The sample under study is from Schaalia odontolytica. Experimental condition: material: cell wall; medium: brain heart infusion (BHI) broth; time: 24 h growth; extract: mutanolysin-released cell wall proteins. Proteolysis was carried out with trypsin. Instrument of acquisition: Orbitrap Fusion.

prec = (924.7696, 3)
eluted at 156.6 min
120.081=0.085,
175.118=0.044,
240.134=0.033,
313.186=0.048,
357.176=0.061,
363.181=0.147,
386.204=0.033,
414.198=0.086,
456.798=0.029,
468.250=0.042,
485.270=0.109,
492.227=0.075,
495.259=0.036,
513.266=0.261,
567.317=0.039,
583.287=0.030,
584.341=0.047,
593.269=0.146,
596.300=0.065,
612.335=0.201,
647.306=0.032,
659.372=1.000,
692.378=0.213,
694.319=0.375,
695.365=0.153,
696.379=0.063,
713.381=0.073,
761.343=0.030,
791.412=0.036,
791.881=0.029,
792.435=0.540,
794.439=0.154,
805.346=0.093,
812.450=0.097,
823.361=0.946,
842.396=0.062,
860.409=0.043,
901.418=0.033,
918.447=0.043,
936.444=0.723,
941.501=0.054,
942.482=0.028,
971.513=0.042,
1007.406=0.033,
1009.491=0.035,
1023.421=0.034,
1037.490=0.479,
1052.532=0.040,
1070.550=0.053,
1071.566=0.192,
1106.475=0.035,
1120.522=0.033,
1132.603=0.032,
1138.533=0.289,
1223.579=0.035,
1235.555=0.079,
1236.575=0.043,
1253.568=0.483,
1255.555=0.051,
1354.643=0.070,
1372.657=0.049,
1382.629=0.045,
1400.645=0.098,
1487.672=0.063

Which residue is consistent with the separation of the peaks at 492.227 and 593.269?
The gap is 101.042, which matches threonine (T), residue mass 101.048.

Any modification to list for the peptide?
No.

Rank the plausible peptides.
  VGAEGVVTVEETNSFDTTLETTEGMR - 0.99

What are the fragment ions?
y7 823.36
y8 936.44
y11 1253.57
y9 1037.49
y6 694.32
y10 1138.53
b6 513.27
b7 612.34
b9-H2O 794.44
b8-H2O 695.37
y3 363.18
y5 593.27
a6 485.27
y12 1400.65
b9 812.45
y7-H2O 805.35
b5 414.20
immonium F 120.08
y11-H2O 1235.56
y4 492.23
b8 713.38
b14-H2O 1354.64
y13 1487.67
b4 357.18
b10 941.50
b14 1372.66
a7 584.34
y12-H2O 1382.63
y1 175.12
b11-H2O 1052.53
b6-H2O 495.26
y10-H2O 1120.52
a5 386.20